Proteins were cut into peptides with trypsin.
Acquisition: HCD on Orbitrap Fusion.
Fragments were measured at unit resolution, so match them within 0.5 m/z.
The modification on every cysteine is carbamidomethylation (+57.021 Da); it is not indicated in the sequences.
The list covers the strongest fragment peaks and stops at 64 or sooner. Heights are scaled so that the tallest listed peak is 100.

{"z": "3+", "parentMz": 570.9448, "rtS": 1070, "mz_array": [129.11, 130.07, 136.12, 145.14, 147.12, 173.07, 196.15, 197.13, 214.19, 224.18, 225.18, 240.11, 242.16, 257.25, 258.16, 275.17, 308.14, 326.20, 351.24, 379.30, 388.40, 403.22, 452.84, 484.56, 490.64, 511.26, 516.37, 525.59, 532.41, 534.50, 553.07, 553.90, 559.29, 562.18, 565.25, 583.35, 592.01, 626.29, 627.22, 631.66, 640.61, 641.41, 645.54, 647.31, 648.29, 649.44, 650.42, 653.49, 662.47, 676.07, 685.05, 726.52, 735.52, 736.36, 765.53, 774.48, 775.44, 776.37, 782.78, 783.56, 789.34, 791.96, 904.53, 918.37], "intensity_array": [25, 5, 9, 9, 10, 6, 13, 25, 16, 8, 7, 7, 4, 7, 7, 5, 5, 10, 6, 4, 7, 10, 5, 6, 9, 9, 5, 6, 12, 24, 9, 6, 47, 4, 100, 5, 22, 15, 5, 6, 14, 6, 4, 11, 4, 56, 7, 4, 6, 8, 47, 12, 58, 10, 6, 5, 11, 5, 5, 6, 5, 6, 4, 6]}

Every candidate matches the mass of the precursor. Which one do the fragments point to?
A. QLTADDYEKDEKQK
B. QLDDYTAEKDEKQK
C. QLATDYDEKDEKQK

A - QLTADDYEKDEKQK.

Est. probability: 0.99
Annotated peaks: y1-H2O 129.11; immonium Y 136.12; y1 147.12; a2 214.19; b2-H2O 224.18; b2 242.16; y2-NH3 258.16; y2 275.17; b3-NH3 326.20; y3 403.22; y7²⁺ 452.84; y12³⁺ 490.64; b5-H2O 511.26; y4 532.41; y8²⁺ 534.50; p-H2O³⁺ 565.25; y9²⁺ 592.01; b6-H2O 626.29; y5 647.31; y5 13C 648.29; y10²⁺ 649.44; y11²⁺ 685.05; y12-H2O²⁺ 726.52; y12²⁺ 735.52; y6 775.44; y6 13C 776.37; b7-H2O 789.34; y13²⁺ 791.96; y7 904.53; b8-H2O 918.37